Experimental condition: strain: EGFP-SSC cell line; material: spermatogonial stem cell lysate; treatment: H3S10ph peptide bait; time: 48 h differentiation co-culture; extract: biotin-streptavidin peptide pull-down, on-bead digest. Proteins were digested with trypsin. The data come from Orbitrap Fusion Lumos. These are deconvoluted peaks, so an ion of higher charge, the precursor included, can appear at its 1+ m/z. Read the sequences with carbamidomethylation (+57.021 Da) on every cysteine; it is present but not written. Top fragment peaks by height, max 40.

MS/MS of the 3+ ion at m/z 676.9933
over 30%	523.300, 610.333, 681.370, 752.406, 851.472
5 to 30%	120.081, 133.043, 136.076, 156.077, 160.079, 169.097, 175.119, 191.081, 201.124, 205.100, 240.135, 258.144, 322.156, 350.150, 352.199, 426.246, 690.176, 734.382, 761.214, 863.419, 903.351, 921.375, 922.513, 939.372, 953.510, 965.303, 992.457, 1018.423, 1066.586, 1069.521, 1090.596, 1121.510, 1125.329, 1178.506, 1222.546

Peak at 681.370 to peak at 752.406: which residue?
Gap: 71.036 | Match: alanine (A) | Residue mass: 71.037

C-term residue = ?
Arginine (R).

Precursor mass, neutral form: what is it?
From (m/z − 1.00728) × 3 we get 2027.958 Da.

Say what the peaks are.
y1 (175.12), y4 (426.25), y5 (523.30), y6 (610.33), y7 (681.37), y8 (752.41), y9 (851.47), y10 (922.51), y12 (1090.60), b2 (350.15), b7 (939.37), b10 (1178.51), y3-NH3 (352.20), b7-H2O (921.38), b8-H2O (1018.42), a2 (322.16), internal-PA (169.10), internal-PAA (240.14), imm(Y) (136.08)

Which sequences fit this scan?
YWEEETTPAAVAASPGPPR
Chance of being right: 0.99
Also possible: none

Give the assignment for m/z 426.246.
The ion y4 gives the peak at m/z 426.246; it corresponds to the last 4 residues (GPPR), charge 1+.

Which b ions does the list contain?
b2, b7 and b10.

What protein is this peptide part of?
WD repeat-containing protein 46 (Wdr46, A0A068BFS0), residues 28 to 46.